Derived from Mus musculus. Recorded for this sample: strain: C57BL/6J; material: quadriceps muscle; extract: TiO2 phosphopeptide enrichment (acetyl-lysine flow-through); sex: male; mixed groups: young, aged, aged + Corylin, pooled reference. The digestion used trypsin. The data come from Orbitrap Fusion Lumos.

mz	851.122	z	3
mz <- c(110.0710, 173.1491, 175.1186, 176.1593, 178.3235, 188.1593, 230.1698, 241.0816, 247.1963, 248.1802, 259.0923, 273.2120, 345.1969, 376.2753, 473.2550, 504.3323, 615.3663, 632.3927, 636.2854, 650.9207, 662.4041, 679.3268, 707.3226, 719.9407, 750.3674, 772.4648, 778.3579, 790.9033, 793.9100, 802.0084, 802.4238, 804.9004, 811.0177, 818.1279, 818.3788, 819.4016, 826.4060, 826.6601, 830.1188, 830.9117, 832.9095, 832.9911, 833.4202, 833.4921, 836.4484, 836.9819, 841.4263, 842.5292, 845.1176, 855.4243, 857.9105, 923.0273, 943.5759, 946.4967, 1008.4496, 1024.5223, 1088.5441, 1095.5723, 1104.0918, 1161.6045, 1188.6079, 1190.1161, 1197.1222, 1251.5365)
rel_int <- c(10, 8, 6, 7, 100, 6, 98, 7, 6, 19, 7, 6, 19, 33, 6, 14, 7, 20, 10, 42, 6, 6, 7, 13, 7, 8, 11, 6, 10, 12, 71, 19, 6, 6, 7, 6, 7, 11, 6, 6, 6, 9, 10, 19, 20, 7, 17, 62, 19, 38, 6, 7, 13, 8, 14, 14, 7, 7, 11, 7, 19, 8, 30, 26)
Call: (tmt)-DQM(diox)AATEQDK(tmt)TPLQQK(tmt), probability 0.90
PTMs: a TMT 6/10/11-plex tag on the N-terminus, dioxidation on M3, a TMT 6/10/11-plex tag on K10 and a TMT 6/10/11-plex tag on K16 | Explained intensity: 51% | Cleavages seen: 13 of 15 | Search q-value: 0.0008 | Protein's organism: Mus musculus | Residues whose order the peaks leave open: Q8-D9, P12-L13
Marked peaks:
mz,ion
230.1698,intact tag
345.1969,b1
376.2753,y1
473.2550,b2
504.3323,y2
615.3663,y3-NH3
632.3927,y3
636.2854,b3
650.9207,y7²⁺
679.3268,a4
707.3226,b4
750.3674,a5
772.4648,y9²⁺
778.3579,b5
804.9004,b10²⁺
836.9819,y10²⁺
842.5292,y5
845.1176,parent-H2O³⁺
855.4243,b11²⁺
923.0273,y12²⁺
943.5759,y6
1008.4496,b7
1024.5223,b14²⁺
1088.5441,b15²⁺
1095.5723,y15-NH3²⁺
1104.0918,y15²⁺
1251.5365,b9